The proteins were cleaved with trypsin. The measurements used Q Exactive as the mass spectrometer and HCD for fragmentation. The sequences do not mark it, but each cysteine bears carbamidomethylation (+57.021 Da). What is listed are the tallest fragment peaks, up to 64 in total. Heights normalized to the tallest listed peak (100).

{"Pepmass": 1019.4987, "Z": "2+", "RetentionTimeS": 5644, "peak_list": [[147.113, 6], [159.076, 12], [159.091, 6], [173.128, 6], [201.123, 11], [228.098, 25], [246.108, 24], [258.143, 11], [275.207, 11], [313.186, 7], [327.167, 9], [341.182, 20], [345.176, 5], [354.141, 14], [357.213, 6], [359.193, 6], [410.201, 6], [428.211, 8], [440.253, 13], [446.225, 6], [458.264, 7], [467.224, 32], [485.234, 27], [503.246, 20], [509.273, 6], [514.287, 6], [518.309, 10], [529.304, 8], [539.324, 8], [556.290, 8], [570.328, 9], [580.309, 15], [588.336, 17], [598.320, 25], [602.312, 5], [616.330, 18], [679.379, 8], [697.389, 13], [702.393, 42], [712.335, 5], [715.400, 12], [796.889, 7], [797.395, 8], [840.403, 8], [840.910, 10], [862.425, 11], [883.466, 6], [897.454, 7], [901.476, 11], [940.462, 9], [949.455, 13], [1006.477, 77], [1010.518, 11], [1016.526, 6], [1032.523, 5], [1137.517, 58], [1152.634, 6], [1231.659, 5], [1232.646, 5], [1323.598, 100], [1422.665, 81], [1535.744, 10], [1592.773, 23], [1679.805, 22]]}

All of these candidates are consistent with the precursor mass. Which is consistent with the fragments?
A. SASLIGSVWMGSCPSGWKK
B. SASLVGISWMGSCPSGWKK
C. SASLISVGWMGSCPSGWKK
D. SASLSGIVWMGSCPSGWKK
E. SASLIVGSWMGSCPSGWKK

SASLSGIVWMGSCPSGWKK, labeled D. Matched b and y ions: 21 for A, 19 for B, 18 for C, 25 for D and 18 for E.

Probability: 99%
Peak annotations:
- y1+, 147.113
- y2+, 275.207
- y4+, 518.309
- y6+, 702.393
- y7+, 862.425
- y8+, 949.455
- y9+, 1006.477
- y10+, 1137.517
- y11+, 1323.598
- y12+, 1422.665
- y13+, 1535.744
- y14+, 1592.773
- y14++, 796.889
- y15+, 1679.805
- y15++, 840.403
- y17++, 940.462
- b2+, 159.076
- b3+, 246.108
- b4+, 359.193
- b5+, 446.225
- b6+, 503.246
- b7+, 616.330
- b8+, 715.400
- b9+, 901.476
- b10+, 1032.523
- b3-H2O+, 228.098
- b4-H2O+, 341.182
- b5-H2O+, 428.211
- b6-H2O+, 485.234
- b7-H2O+, 598.320
- b8-H2O+, 697.389
- b9-H2O+, 883.466
- a7+, 588.336
- internal SL-CO, 173.128
- internal SL, 201.123
- internal LSG, 258.143
- internal SLSG, 345.176
- internal SGIV, 357.213
- internal PSGWK, 556.290
- W immonium, 159.091
- y14++ isotope, 797.395
- y15++ isotope, 840.910